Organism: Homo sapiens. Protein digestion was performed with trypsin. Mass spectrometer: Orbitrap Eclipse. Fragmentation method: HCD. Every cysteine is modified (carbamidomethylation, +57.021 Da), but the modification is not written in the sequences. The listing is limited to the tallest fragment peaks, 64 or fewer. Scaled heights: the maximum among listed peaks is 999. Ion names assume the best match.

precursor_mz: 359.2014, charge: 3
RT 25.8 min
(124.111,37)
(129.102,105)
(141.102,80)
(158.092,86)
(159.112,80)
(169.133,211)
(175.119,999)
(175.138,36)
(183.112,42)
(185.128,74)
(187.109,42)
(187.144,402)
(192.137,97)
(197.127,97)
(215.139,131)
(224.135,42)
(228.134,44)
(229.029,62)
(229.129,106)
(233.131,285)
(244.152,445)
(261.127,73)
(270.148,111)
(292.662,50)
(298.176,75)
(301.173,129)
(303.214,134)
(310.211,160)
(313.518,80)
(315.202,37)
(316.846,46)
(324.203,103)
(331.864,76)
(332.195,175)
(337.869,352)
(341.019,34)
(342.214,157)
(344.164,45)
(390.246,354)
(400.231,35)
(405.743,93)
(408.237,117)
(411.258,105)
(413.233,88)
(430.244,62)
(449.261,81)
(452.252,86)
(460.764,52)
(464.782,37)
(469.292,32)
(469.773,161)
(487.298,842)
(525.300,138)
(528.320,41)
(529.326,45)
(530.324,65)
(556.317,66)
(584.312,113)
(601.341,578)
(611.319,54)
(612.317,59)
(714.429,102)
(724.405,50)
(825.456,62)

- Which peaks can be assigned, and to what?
  175.119	y1
303.214	y2
390.246	y3
487.298	y4
244.152	y4++
601.341	y5
301.173	y5++
714.429	y6
408.237	y7++
464.782	y8++
261.127	b2
158.092	y1-NH3
469.292	y4-H2O
584.312	y5-NH3
292.662	y5-NH3++
197.127	b2-CH4SO
298.176	b3-CH4SO
344.164	b3-H2O
411.258	b4-CH4SO
525.300	b5-CH4SO
233.131	a2
337.869	precursor-CH4SO+++
187.144	int(LT-CO)
215.139	int(LT)
228.134	int(IN)

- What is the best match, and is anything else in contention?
  M[Oxidation]LTINPSKR [99%]

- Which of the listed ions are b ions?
  b2.